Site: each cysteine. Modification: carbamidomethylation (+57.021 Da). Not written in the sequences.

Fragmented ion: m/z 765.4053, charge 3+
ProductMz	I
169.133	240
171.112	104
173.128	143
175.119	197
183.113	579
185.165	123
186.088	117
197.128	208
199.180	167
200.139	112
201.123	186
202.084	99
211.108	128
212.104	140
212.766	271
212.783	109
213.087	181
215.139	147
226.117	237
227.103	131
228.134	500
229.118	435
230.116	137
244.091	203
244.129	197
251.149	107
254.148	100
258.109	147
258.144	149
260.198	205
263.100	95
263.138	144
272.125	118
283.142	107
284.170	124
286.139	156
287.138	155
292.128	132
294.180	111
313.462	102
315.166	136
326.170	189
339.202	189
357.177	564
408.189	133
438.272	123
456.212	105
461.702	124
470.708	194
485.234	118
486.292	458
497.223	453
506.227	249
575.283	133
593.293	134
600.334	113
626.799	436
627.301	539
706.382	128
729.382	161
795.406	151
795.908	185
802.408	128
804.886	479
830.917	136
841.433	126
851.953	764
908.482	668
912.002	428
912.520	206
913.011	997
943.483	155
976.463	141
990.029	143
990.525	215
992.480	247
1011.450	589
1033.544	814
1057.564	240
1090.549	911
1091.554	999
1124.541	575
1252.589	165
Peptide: INSYLLAERDLYLENPEIK with an M+1 precursor
Estimated confidence: probable
Competing matches: none found
PTMs: none; Molecular formula: C104H165N25O33; Theoretical neutral mass: 2292.2002 Da; Intensity explained: 22%; Protein: Protein-glutamine gamma-glutamyltransferase 2 (TGM2, P21980); Residues: 572-590; Taxon: Homo sapiens
Fragment matches:
ion	m/z
a2	200.139
b2-NH3	211.108
b2	228.134
y2	260.198
b3	315.166
internal LEN	357.177
y4	486.292
y5	600.334
y6	729.382
y13(2+)	795.406
y13(2+) M+1	795.908
y14(2+)	851.953
y16(2+)	990.029
y16(2+) M+1	990.525
y17(2+)	1033.544

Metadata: The sample was obtained from Homo sapiens. Sample conditions: material: lung tissue; clinical group: adjacent non-malignant lung tissue; method: nanoLC-MS/MS, Q Exactive Plus, data-dependent, label-free. Method used for fragmentation: HCD.